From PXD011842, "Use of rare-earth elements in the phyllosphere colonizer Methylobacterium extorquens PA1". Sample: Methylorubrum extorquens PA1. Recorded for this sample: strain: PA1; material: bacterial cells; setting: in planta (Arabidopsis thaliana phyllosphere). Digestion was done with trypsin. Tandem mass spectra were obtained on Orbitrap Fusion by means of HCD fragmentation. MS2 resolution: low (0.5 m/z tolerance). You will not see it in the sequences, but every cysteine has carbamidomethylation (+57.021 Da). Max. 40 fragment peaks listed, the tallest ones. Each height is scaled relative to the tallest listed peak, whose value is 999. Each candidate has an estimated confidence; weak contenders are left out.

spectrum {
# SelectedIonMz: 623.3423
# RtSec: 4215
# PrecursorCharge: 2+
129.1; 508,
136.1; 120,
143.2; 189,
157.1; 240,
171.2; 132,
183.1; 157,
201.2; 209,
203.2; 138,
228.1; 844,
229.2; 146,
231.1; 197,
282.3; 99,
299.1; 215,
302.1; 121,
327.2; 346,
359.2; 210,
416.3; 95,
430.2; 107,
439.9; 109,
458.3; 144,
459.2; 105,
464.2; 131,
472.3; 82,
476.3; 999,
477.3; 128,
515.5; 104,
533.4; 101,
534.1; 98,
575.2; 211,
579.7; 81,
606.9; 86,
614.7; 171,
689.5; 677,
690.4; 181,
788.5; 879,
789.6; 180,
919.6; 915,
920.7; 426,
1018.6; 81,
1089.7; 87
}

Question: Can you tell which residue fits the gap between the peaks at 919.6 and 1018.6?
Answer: A difference of 99.0 is observed; it matches valine (V), residue mass 99.1.

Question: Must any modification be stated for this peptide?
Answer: Nope.

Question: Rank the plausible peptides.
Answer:
1. GVAVMVNVPFGR (99%)

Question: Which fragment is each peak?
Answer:
| m/z | ion |
|---|---|
| 476.3 | y(4) |
| 689.5 | y(6) |
| 788.5 | y(7) |
| 919.6 | y(8) |
| 1018.6 | y(9) |
| 1089.7 | y(10) |
| 157.1 | b(2) |
| 228.1 | b(3) |
| 327.2 | b(4) |
| 458.3 | b(5) |
| 129.1 | a(2) |
| 299.1 | a(4) |
| 430.2 | a(5) |
| 614.7 | parent-H2O(2+) |
| 477.3 | y(4) 13C |
| 690.4 | y(6) 13C |
| 789.6 | y(7) 13C |
| 920.7 | y(8) 13C |